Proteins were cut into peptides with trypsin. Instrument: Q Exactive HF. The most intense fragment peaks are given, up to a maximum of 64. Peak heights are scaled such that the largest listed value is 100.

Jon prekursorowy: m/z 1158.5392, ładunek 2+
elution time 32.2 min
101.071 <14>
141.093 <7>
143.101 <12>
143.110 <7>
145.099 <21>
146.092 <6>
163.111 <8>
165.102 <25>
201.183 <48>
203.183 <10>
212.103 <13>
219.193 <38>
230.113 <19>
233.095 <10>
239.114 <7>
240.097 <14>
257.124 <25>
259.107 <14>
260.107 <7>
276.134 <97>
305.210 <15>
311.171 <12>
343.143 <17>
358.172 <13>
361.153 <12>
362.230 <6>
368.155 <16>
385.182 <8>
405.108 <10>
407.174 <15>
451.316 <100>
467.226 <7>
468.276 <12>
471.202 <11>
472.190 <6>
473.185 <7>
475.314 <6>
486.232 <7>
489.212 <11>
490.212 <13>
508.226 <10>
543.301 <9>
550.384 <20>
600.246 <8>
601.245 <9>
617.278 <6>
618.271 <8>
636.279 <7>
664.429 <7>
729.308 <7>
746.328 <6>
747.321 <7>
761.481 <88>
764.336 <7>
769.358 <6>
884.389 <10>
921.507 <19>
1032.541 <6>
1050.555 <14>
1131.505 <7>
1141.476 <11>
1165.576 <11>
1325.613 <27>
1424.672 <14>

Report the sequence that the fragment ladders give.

Precursor at m/z 1158.5392 and 2+, hence neutral mass 2315.064 Da.

Reading the y ions from the C-terminus, with water plus a proton (19.018) as the start:
y1 451.316: +432.298 = K(+304.21)
y2 550.384: +99.068 = V
y3 664.429: +114.045 = N
y4 761.481: +97.052 = P
y5 921.507: +160.026 = C(+57.02)
y6 1050.555: +129.048 = E
y7 1165.576: +115.021 = D
y8 1325.613: +160.037 = C(+57.02)
y9 1424.672: +99.059 = V
Gap from the last y ion to MH+: 891.40 = a gap of unknown composition

b series, read from the N-terminus, beginning at a proton (1.007):
b2 276.134: +275.127 = a gap, perhaps F + Q
b3 407.174: +131.040 = M
b4 508.226: +101.052 = T
b5 636.279: +128.053 = Q
b6 764.336: +128.057 = Q

From b 764.336, y 1424.672 and the neutral mass: 128.07 = Q

Sequence with mass gaps: {275.127}MTQQQVC[+57.0215]DEC[+57.0215]PNVK[+304.2054].

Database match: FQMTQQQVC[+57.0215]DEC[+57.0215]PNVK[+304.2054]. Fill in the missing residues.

The gap of 275.127 is FQ, calculated 275.127.
Peptide mass: 2315.065 Da (calculated).

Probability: 0.99
Peak annotations:
451.316: y1
276.134: b2
761.481: y4
1325.613: y8
257.124: int QQ
550.384: y2
921.507: y5
230.113: int TQ
343.143: int QMT-H2O
305.210: tag ion
407.174: b3
101.071: imm Q
259.107: b2-NH3
1050.555: y6
1424.672: y9
490.212: b4-H2O
212.103: int PN
358.172: int TQQ
361.153: int QMT
311.171: int PNV
471.202: int C[+57.0215]PNV
489.212: int QMTQ
1165.576: y7
405.108: int C[+57.0215]DE
508.226: b4
233.095: int MT
618.271: b5-H2O
385.182: int QQQ
664.429: y3
636.279: b5
747.321: b6-NH3
764.336: b6
486.232: int TQQQ
260.107: int QM
746.328: b6-H2O
1032.541: y6-H2O